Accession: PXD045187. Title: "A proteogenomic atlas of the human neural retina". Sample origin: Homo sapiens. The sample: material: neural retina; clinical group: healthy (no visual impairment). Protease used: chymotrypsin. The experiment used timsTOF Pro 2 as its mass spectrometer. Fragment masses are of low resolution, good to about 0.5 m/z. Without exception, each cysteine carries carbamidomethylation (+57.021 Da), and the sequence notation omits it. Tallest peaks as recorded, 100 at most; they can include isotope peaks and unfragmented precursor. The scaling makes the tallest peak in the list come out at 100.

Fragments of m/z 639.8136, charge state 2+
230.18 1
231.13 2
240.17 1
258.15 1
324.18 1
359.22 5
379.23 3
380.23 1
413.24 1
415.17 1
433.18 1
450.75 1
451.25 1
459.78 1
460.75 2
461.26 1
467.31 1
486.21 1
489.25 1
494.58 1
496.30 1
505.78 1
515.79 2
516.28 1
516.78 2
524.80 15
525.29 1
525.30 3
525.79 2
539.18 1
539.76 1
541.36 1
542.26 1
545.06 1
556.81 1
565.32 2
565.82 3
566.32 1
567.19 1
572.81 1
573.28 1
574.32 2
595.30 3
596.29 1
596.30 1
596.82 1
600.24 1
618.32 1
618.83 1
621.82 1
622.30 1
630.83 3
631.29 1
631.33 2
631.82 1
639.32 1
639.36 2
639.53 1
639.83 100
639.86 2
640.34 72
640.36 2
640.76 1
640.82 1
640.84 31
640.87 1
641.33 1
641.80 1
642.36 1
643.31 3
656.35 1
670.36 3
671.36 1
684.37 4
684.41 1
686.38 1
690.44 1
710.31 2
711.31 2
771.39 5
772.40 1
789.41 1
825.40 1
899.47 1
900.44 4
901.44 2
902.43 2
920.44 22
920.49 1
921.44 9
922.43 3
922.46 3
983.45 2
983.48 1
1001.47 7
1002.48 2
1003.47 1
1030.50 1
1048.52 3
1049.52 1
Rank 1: TEKPIDSETKM, probability 99%
Mods: none
Bond coverage: 8 of 10
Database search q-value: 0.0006
Measured neutral mass: 1277.613 Da
Peptide ends: one end was not made by the enzyme
Order taken from the database: T1-E2, P4-I5
Annotated peaks: 231.13 b2 | 359.22 b3 | 379.23 y3 | 380.23 y3 isotope | 460.75 y8++ | 524.80 y9++ | 565.32 b10++ | 595.30 y5 | 596.29 y5 isotope | 630.83 prec-H2O++ | 684.37 b6 | 710.31 y6 | 771.39 b7 | 772.40 b7 isotope | 900.44 b8 | 901.44 b8 isotope | 920.44 y8 | 983.45 b9-H2O | 1001.47 b9 | 1002.48 b9 isotope | 1030.50 y9-H2O | 1048.52 y9 | 1049.52 y9 isotope